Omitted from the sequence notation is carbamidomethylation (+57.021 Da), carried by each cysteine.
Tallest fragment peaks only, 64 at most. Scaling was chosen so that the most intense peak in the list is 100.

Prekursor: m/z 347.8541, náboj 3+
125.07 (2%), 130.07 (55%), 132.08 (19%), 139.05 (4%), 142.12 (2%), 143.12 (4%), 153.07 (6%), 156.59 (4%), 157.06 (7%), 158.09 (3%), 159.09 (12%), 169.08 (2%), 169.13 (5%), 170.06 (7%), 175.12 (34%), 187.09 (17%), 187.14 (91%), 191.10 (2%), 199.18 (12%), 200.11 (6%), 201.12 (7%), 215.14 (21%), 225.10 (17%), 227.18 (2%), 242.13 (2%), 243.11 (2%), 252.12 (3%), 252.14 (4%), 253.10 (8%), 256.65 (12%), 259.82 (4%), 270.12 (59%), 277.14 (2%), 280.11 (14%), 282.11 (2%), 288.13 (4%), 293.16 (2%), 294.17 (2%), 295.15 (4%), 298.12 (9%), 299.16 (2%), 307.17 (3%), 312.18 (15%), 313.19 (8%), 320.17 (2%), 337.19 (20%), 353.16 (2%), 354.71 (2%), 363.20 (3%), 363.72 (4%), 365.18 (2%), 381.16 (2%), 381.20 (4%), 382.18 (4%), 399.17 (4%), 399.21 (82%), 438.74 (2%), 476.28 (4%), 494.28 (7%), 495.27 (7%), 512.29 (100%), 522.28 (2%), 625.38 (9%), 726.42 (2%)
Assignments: 512.29 (y4) | 187.14 (int. TL-CO) | 399.21 (y3) | 175.12 (y1) | 215.14 (int. TL) | 225.10 (int. SH) | 312.18 (y2) | 256.65 (y4(2+)) | 199.18 (int. LL-CO) | 159.09 (imm(W)) | 298.12 (b2-H2O) | 625.38 (y5) | 313.19 (y5(2+)) | 494.28 (y4-H2O) | 495.27 (y4-NH3) | 201.12 (int. LS) | 200.11 (y3(2+)) | 382.18 (y3-NH3) | 288.13 (a2) | 381.20 (y3-H2O) | 295.15 (y2-NH3) | 156.59 (y2(2+)) | 363.72 (y6(2+)) | 158.09 (y1-NH3) | 227.18 (int. LL) | 726.42 (y6) | 294.17 (y2-H2O) | 354.71 (y6-H2O(2+)) | 191.10 (y3-H2O(2+))
Best hit: EWTLLSHR
Confidence: 0.99
Competing matches: none
Calculated mass: 1040.5403 Da
Matched intensity: 64%
Backbone bonds with an ion: 6 of 7
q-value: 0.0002
Organism: Mycobacterium tuberculosis
Measured neutral mass: 1040.540 Da

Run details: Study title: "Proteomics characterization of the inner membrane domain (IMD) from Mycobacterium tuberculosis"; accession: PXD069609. The sample is from Mycobacterium tuberculosis TBR27. Sample details: material: inner membrane domain fraction; medium: Middlebrook 7H9 with OADC. The sample was digested using trypsin. Spectrometer: Q Exactive.